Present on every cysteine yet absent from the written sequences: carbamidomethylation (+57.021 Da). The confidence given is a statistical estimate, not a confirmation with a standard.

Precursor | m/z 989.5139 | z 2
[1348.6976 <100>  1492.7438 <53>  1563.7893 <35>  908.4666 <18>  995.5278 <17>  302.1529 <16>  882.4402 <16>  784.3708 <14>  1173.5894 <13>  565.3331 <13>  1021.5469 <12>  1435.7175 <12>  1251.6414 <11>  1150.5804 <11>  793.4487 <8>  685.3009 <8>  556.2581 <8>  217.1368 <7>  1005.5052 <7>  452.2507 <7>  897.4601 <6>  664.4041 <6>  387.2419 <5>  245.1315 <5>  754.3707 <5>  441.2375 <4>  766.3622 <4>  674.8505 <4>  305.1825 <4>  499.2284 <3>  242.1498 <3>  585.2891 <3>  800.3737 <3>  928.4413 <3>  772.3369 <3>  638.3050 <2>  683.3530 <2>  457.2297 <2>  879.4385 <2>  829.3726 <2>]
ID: MIGLAGSPTELDEVLFSAK
Est. probability: 0.99
Competing matches: none
Calculated monoisotopic mass: 1977.0129 Da
Intensity explained: 75%
Cleavages seen: 15 of 18
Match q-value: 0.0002
Protein: Uncharacterized protein (PPAR00522_LOCUS17100, A0A7S0YMV7)
Observed mass: 1977.013 Da
Order not fixed by the main ion series: M1-I2, S17-K19
Assignments: 305.1825 y3, 452.2507 y4, 565.3331 y5, 664.4041 y6, 793.4487 y7, 908.4666 y8, 1021.5469 y9, 1150.5804 y10, 1251.6414 y11, 1348.6976 y12, 674.8505 y12^2, 1435.7175 y13, 1492.7438 y14, 1563.7893 y15, 245.1315 b2, 302.1529 b3, 217.1368 a2, 242.1498 int GLA, 457.2297 int LDEV, 556.2581 int PTELD, 685.3009 int PTELDE
Another precursor seems to contribute: IGHFVEAQILEALDVDYVDESEVLTPADEIHHINK/4 at m/z 990.50, with 683.3530 b6, 882.4402 b8, 995.5278 b9, 1005.5052 y8

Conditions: The sample was taken from Polytomella sp. SAG 198.80. Sample conditions: strain: SAG 198.80; material: cells; medium: HAP medium with acetate (1 gC/L); time: exponential growth phase. The protease here was trypsin. The instrument in this experiment was Q Exactive HF.